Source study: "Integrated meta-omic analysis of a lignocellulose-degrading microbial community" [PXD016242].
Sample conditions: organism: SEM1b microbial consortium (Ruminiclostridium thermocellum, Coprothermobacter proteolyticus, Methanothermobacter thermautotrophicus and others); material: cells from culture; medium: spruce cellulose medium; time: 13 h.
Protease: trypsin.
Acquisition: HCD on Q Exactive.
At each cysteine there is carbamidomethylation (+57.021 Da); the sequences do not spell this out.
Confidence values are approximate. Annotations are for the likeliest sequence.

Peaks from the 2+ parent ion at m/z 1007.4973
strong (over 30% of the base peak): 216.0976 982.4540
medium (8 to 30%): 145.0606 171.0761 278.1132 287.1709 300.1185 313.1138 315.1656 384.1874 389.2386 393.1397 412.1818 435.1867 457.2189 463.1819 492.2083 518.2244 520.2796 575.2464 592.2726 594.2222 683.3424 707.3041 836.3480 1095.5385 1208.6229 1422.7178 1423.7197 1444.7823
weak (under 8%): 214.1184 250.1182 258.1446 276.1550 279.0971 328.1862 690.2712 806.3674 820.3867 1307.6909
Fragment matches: 276.1550 = y2, 389.2386 = y3, 520.2796 = y4, 683.3424 = y5, 982.4540 = y8, 1095.5385 = y9, 1208.6229 = y10, 1307.6909 = y11, 1422.7178 = y12, 145.0606 = b2, 216.0976 = b3, 315.1656 = b4, 592.2726 = b6, 707.3041 = b7, 806.3674 = b8, 258.1446 = y2-H2O, 412.1818 = b5-NH3, 575.2464 = b6-NH3, 690.2712 = b7-NH3, 287.1709 = a4, 214.1184 = internal-VN, 250.1182 = internal-NY-CO, 278.1132 = internal-NY, 279.0971 = internal-YD, 300.1185 = internal-PSD, 328.1862 = internal-DVL, 393.1397 = internal-NYD, 463.1819 = internal-PSDY, 492.2083 = internal-VNYD, 594.2222 = internal-PSDYM, 1423.7197 = y12 13C
Sequence: SGAVNYDVLIPSDYMIEK
Assignment confidence: 0.99
Modified residues: none
Calculated mass: 2012.9765 Da
Precursor error: +1.8 ppm
Matched intensity: 86%
Bond coverage: 12 of 17